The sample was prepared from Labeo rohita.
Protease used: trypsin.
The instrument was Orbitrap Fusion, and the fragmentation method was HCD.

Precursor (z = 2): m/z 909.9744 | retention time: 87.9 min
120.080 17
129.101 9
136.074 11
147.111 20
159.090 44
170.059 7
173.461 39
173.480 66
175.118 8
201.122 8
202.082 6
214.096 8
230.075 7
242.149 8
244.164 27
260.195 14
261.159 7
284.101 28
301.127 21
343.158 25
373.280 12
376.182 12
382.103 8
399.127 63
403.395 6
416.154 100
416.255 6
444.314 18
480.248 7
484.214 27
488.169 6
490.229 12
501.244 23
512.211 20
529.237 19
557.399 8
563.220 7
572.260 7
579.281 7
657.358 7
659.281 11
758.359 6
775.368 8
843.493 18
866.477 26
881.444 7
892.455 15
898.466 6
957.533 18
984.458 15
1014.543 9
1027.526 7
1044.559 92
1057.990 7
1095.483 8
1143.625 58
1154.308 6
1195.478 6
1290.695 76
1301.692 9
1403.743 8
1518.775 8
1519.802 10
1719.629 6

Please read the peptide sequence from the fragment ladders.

Precursor at m/z 909.9744 and 2+, hence neutral mass 1817.934 Da.

Series: y; read from: C-terminus; start: water plus a proton (19.018):
y1 147.111: +128.093 = K
y2 260.195: +113.084 = L/I
y3 373.280: +113.085 = L/I
y4 444.314: +71.034 = A
y5 557.399: +113.085 = L/I
y(n) 843.493: +286.094 = unidentified residues
y(n) 957.533: +114.040 = N
y(n) 1044.559: +87.026 = S
y(n) 1143.625: +99.066 = V
y(n) 1290.695: +147.070 = F
From the final y ion to the whole peptide (MH+): 528.25 = unidentified residues

b ions in order from the N-terminus, measured from a proton (1.007):
b2 301.127: +300.120 = maybe H + Y, or N + W; order not shown
b3 416.154: +115.027 = D
b4 529.237: +113.083 = L/I
b6 775.368: +246.131 = maybe F + V; order not shown

From these steps alone: [300.120]DLFVSN[286.094]LALLK. Read L as L or I.

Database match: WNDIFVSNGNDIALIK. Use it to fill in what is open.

300.120 = WN (calculated 300.122)
286.094 = GND (calculated 286.091)
The peptide's calculated mass is 1817.931 Da.

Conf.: near certain
Assigned peaks:
  120.080 immonium F
  129.101 y1-H2O
  147.111 y1
  159.090 immonium W
  202.082 internal SN
  230.075 internal ND
  260.195 y2
  261.159 internal IF
  284.101 b2-NH3
  301.127 b2
  343.158 internal NDI
  373.280 y3
  376.182 internal DIF
  399.127 b3-NH3
  416.154 b3
  444.314 y4
  490.229 internal NDIF
  501.244 a4
  512.211 b4-NH3
  529.237 b4
  557.399 y5
  659.281 b5-NH3
  775.368 b6
  843.493 y8
  957.533 y9
  1027.526 y10-NH3
  1044.559 y10
  1143.625 y11
  1290.695 y12